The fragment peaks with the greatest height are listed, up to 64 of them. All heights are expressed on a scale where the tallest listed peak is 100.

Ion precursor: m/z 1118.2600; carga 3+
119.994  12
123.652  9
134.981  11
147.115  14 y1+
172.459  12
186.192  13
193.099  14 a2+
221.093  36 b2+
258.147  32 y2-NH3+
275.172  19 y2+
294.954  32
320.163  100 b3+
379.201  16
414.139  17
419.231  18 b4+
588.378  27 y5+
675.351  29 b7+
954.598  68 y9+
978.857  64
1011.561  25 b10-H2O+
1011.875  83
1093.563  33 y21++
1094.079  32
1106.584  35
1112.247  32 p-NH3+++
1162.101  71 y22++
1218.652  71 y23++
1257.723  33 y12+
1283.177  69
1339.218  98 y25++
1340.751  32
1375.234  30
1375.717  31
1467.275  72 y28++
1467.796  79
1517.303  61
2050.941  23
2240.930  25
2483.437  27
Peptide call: GYVVGQALQLHADVENQSGKDTSPVVASLLQK via the M+1 peak [65%] / GYVVGQALQ[Deamidated]LHADVENQSGKDTSPVVASLLQK [20%]
The 1 Da shift has two readings: isotope or deamidation.
Measured neutral mass: 3351.758 Da (M+1 peak)

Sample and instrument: The specimen is from Homo sapiens. The protease used was trypsin. The peptide ions were fragmented by HCD.